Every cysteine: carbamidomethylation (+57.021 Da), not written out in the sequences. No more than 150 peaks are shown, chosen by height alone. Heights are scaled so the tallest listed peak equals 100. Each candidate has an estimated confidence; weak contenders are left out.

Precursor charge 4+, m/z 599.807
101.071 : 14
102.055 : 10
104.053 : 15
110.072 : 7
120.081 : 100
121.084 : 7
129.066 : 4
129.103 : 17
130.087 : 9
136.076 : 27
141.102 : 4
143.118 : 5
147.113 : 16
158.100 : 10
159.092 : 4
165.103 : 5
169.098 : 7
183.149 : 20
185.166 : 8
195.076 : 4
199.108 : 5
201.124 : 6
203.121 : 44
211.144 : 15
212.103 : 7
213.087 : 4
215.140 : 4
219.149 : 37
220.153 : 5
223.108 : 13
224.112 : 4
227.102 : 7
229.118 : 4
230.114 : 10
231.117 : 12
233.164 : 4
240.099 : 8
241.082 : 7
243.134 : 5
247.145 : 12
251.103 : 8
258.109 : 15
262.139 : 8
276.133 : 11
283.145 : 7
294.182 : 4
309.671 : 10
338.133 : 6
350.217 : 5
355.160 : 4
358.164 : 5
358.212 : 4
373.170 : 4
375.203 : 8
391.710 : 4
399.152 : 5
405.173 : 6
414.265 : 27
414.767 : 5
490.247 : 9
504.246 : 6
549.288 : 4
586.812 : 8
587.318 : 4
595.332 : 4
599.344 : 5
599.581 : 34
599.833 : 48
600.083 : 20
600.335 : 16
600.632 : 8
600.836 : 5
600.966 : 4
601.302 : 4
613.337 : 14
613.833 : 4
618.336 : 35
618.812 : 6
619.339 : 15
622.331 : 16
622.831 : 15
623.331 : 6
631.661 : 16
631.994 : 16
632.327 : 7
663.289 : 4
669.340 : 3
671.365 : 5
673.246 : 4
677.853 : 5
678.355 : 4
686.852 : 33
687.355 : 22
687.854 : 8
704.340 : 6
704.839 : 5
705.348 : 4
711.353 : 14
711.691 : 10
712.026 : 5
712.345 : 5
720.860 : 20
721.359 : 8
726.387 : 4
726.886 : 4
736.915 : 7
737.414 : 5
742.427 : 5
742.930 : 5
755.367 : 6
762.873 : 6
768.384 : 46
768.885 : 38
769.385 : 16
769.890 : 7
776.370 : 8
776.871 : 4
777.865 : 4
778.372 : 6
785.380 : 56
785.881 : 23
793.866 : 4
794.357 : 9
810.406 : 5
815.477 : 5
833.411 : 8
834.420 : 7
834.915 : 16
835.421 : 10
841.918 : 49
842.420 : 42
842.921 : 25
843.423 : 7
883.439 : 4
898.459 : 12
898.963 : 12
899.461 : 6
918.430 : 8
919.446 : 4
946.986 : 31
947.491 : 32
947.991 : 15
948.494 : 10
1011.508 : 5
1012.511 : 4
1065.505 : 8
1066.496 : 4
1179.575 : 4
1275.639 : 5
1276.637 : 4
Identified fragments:
147.113: y1
618.336: y4
309.671: y4 2+
586.812: y9 2+
622.331: y10 2+
686.852: y11 2+
768.384: y12 2+
841.918: y13 2+
898.459: y14 2+
946.986: y15 2+
631.661: y15 3+
1011.508: y16 2+
247.145: b2
375.203: b3
504.246: b4
129.103: y1-H2O
130.087: y1-NH3
677.853: y11-H2O 2+
833.411: y13-NH3 2+
219.149: a2
141.102: internal-AP-CO
169.098: internal-AP
183.149: internal-PL-CO
199.108: internal-EP-CO
211.144: internal-PL
227.102: internal-EP
230.114: internal-QE-CO
240.099: internal-QE-H2O
258.109: internal-QE
276.133: internal-FQ
355.160: internal-QEP
358.212: internal-PLF
721.359: internal-PLFYEA
101.071: immonium Q
102.055: immonium E
120.081: immonium F
136.076: immonium Y
159.092: immonium W
121.084: immonium F isotope
220.153: a2 isotope
587.318: y9 2+ isotope
619.339: y4 isotope
622.831: y10 2+ isotope
623.331: y10 2+ 2nd isotope
631.994: y15 3+ isotope
632.327: y15 3+ 2nd isotope
678.355: y11-H2O 2+ isotope
687.355: y11 2+ isotope
687.854: y11 2+ 2nd isotope
768.885: y12 2+ isotope
769.385: y12 2+ 2nd isotope
769.890: y12 2+ 3rd isotope
842.420: y13 2+ isotope
842.921: y13 2+ 2nd isotope
843.423: y13 2+ 3rd isotope
898.963: y14 2+ isotope
899.461: y14 2+ 2nd isotope
947.491: y15 2+ isotope
947.991: y15 2+ 2nd isotope
948.494: y15 2+ 3rd isotope
Suggested sequence: VFQEPLFYEAPRSVDWREK (99%)
Modified residues: none; Chemical formula: C112H162N28O31; Explained intensity: 55%; Backbone bonds with an ion: 11 of 18

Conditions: organism=Homo sapiens. Experimental condition: method: Q Exactive, LC-MS/MS. The peptides result from digestion with trypsin. How were the ions fragmented? By HCD.